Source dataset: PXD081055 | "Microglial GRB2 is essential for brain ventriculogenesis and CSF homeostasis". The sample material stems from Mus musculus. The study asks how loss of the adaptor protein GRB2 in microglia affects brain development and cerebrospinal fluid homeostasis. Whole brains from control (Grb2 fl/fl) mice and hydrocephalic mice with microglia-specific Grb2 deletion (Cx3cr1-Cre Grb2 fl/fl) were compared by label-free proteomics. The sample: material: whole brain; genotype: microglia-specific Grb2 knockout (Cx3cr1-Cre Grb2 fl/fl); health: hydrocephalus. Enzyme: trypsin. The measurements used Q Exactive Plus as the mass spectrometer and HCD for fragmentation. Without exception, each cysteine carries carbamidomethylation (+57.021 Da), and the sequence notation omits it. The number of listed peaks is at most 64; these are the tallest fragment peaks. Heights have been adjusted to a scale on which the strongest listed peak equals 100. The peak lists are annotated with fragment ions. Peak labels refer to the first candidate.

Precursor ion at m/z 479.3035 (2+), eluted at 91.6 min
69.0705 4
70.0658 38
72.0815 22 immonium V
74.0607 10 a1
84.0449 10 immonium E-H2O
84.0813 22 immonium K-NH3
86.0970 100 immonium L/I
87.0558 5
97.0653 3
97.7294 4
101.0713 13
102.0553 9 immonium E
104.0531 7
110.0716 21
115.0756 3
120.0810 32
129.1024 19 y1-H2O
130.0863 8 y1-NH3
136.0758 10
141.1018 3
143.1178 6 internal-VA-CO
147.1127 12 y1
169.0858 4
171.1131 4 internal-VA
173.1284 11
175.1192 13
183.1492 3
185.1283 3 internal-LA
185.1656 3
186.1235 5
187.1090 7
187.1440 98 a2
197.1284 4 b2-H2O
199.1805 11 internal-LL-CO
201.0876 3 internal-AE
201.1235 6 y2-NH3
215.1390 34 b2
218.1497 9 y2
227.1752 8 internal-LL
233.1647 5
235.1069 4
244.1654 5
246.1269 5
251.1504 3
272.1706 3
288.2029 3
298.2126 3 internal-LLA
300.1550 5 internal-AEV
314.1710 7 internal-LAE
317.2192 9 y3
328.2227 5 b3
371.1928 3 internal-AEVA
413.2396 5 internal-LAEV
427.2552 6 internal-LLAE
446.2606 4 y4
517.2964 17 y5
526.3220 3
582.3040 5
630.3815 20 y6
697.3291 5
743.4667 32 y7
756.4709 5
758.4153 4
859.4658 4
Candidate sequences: {"TLLLAEVAK": "99%"}
Molecular formula: C44H80N10O13 | Calculated monoisotopic mass: 956.5906 Da | Explained intensity: 68% | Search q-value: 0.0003 | Protein: NACHT and WD repeat domain-containing protein 2 (Nwd2, Q6P5U7) | Residues: 423-431 | Neutral mass: 956.592 Da